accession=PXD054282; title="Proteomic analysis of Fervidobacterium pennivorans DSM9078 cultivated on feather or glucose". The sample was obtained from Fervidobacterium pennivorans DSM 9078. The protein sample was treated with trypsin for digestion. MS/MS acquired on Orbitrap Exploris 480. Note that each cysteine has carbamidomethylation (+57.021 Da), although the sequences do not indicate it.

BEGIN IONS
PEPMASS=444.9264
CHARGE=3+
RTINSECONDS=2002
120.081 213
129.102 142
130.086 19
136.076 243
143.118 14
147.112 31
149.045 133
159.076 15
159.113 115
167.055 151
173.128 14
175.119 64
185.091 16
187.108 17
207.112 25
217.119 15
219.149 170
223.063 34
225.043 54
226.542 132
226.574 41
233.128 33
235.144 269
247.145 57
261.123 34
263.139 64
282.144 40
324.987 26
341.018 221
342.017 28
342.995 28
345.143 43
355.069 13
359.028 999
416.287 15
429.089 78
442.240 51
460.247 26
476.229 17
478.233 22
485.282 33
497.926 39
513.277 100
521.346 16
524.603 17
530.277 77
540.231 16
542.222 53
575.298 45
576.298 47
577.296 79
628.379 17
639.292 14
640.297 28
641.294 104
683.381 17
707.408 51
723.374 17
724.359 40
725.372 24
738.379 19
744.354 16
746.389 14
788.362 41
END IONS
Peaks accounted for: {"120.081": "b2-NH3++", "129.102": "y1-H2O+", "513.277": "b5+", "442.240": "b4+", "707.408": "y6+", "485.282": "a5+", "147.112": "y1+", "130.086": "y1-NH3+", "683.381": "b7+", "521.346": "y4+"}
Leading candidate: RVGEALGEVKFK
Probability: 90%
Mods: none
Formula: C60H101N17O17
Precursor error: +0.9 ppm
Intensity explained: 14%
Backbone bonds with an ion: 6 of 11
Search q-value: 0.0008
Protein: Zn-dependent protease-like protein (Ferpe_1909, H9UEL5)
Protein's organism: Fervidobacterium pennivorans
Precursor neutral mass: 1331.757 Da